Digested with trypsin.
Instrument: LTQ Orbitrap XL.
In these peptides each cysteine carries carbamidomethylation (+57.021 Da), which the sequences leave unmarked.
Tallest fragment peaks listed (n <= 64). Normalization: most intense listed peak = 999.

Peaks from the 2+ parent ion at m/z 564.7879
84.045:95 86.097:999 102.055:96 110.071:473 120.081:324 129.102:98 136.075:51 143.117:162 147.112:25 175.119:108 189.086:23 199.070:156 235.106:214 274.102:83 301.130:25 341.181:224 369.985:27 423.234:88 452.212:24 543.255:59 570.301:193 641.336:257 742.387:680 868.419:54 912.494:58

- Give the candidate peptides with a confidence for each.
  ESGITAFFTR
Estimated probability: 99%

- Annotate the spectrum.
  86.097 imm. L/I
742.387 y(6)+
120.081 imm. F
641.336 y(5)+
570.301 y(4)+
199.070 b(2)-H2O+
175.119 y(1)+
102.055 a(1)+
84.045 imm. E-H2O
423.234 y(3)+
274.102 b(3)+
912.494 y(8)+
189.086 a(2)+

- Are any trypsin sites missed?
  Missed sites: 0.

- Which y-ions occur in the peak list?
  y1, y3, y4, y5, y6 and y8.